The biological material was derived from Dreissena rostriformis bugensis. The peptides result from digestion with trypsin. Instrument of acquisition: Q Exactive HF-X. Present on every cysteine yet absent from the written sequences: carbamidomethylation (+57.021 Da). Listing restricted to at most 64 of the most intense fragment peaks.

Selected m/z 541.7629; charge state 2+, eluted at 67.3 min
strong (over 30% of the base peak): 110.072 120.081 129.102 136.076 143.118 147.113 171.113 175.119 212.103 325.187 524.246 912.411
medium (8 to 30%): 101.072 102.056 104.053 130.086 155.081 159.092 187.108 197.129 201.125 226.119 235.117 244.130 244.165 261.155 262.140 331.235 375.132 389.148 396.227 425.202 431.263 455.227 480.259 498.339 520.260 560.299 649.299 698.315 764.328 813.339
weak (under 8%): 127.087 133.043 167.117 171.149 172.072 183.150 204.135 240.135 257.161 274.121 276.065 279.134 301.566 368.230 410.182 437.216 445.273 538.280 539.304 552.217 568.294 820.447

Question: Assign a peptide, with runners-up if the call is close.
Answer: AVVDCLYDK (prob. 99%)

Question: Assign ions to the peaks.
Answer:
  129.10 y1-H2O
  130.09 y1-NH3
  133.04 Imm-C(cam)
  136.08 Imm-Y
  143.12 a2
  147.11 y1
  171.11 b2
  244.13 y2-H2O
  262.14 y2
  375.13 int(VDC)
  389.15 int(DCL)
  425.20 y3
  538.28 y4
  698.32 y5
  813.34 y6
  912.41 y7

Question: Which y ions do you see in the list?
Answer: y1, y2, y3, y4, y5, y6 and y7.